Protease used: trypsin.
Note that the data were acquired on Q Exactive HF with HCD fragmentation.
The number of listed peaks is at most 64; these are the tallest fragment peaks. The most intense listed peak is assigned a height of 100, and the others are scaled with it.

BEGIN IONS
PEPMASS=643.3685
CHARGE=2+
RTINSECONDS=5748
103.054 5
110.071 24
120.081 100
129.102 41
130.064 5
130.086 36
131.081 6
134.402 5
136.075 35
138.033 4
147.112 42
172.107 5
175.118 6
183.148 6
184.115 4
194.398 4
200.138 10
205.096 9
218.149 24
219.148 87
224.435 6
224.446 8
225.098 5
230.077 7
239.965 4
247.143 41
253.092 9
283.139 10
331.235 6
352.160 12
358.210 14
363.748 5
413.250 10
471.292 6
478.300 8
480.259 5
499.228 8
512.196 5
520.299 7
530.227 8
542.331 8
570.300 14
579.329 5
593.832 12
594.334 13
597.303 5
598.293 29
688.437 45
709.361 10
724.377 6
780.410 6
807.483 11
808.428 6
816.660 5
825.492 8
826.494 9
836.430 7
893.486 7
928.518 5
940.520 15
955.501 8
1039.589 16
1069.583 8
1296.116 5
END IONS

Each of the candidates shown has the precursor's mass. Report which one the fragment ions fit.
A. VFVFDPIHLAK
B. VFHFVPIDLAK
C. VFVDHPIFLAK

(C)

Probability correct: 99%
Matched peaks: 110.071 (imm. H), 120.081 (imm. F), 129.102 (y1-H2O), 130.086 (y1-NH3), 147.112 (y1), 200.138 (y2-H2O), 218.149 (y2), 219.148 (a2), 225.098 (int(DH-CO)), 247.143 (b2), 253.092 (int(DH)), 331.235 (y3), 352.160 (int(VDH)), 358.210 (int(PIF)), 413.250 (y7++), 471.292 (int(PIFL)), 478.300 (y4), 499.228 (int(FVDH)), 520.299 (y9++), 542.331 (int(PIFLA)), 570.300 (a5), 593.832 (y10++), 594.334 (y10++ isotope), 598.293 (b5), 688.437 (y6), 808.428 (b7), 825.492 (y7), 826.494 (y7 isotope), 940.520 (y8), 955.501 (b8), 1039.589 (y9)